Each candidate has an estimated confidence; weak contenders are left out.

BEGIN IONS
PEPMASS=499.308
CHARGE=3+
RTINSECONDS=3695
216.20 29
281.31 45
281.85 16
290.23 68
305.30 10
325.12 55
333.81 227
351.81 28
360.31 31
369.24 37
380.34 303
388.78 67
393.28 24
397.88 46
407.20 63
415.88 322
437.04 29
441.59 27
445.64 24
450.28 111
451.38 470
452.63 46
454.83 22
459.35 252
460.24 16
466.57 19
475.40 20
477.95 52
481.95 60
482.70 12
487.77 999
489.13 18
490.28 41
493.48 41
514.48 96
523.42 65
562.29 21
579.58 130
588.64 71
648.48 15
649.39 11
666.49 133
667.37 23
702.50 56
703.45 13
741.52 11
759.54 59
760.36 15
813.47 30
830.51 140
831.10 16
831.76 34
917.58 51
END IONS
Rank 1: [TMTpro]-GLLNGASQK[TMTpro], confident, 99%
Elemental formula: C53[13C]14H116N14[15N]4O19
Intensity explained: 58%
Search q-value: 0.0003
Organism: Mus musculus
Observed mass: 1494.902 Da
Residues the ladder does not order: G1-L2
Labelled peaks:
451.38 y1
415.88 b6^2
380.34 b5^2
459.35 b7^2
333.81 y3^2
830.51 b6
666.49 y3
579.58 y2
450.28 b7-18^2
514.48 b8-18^2
290.23 y2^2
523.42 b8^2
759.54 b5
702.50 b4
917.58 b7
397.88 y5^2
369.24 y4^2
351.81 b4^2
667.37 y3 M+1
454.83 y6^2
475.40 b2
760.36 b5 M+1
703.45 b4 M+1

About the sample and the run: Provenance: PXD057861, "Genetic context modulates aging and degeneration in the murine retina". The sample derives from Mus musculus. Half retinas extracted in methanol:acetonitrile:water, protein pellets resolubilized, reduced, alkylated, trypsin digested, C18 cleaned, TMTpro 16-plex labelled with pooled carrier; nanoLC 180 min on Orbitrap Eclipse with FAIMS, SPS MS3 real-time search, positive mode. Protein digestion was performed with trypsin. Tandem mass spectra were obtained on Orbitrap Eclipse by means of CID fragmentation. Fragment tolerance: 0.5 m/z.